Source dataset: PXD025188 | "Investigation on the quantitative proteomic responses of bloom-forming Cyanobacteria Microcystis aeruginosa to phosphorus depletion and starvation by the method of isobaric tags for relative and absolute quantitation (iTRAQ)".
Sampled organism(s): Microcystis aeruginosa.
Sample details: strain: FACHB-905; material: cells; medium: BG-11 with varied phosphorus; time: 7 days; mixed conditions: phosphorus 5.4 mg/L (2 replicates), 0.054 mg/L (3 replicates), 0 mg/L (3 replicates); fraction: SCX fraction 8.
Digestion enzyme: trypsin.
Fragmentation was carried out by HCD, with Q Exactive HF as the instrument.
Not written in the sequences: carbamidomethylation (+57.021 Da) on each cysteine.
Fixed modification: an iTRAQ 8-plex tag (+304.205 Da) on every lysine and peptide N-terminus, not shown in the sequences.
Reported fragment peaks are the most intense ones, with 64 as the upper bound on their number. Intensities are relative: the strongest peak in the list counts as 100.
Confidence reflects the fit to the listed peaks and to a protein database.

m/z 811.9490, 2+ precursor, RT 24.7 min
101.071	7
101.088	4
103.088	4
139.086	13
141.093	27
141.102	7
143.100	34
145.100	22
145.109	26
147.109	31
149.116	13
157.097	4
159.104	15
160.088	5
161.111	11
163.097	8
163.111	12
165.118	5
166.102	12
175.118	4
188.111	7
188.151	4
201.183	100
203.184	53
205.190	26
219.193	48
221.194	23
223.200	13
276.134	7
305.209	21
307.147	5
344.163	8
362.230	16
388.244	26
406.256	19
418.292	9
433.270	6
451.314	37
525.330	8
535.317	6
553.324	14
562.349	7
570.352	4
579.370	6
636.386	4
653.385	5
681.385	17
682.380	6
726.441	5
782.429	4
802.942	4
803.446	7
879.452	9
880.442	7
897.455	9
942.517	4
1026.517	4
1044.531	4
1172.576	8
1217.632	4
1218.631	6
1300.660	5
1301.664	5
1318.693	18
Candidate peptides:
1. TFQESFQK - 0.99
Modified residues: only the fixed ones; Molecular formula: C60[13C]14H115N17[15N]2O21; Calculated monoisotopic mass: 1621.8925 Da; Error: -5.6 ppm; Cleavages seen: 6 of 7; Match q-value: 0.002; Taxon: Microcystis aeruginosa; Neutral mass: 1621.883 Da; Residues the ladder does not order: E4-S5
Peak labels: 451.314 y1+, 579.370 y2+, 726.441 y3+, 942.517 y5+, 1217.632 y7+, 406.256 b1+, 553.324 b2+, 681.385 b3+, 897.455 b5+, 1044.531 b6+, 1172.576 b7+, 562.349 y2-NH3+, 535.317 b2-H2O+, 879.452 b5-H2O+, 880.442 b5-NH3+, 1026.517 b6-H2O+, 525.330 a2+, 653.385 a3+, 802.942 precursor-H2O++, 803.446 precursor-NH3++, 101.071 immonium Q, 305.209 tag ion, 1218.631 y7+ iso1